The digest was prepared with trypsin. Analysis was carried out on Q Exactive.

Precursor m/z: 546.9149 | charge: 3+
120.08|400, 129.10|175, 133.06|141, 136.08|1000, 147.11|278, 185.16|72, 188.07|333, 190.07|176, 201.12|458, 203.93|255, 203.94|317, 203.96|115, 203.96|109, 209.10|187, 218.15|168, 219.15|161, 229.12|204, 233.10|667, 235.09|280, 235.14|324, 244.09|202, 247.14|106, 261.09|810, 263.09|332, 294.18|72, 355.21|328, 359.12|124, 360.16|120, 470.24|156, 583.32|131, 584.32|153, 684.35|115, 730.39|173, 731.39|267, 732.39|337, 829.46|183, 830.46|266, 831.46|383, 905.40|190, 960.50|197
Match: VYDQDLSEEEHFK
How sure: 0.90
Alternative assignments: nothing close
Modifications: none
Molecular formula: C72H103N17O27
Precursor mass error: +1.2 ppm
Matched intensity: 26%
Precursor neutral mass: 1637.723 Da
Order not fixed by the main ion series: V1-L6, S7-H11
Assignments:
  136.08 imm Y
  120.08 imm F
  235.14 a(2)
  147.11 y(1)
  905.40 y(7)
  129.10 y(1)-H2O
  359.12 int(DQD)
  360.16 b(3)-H2O
  294.18 y(2)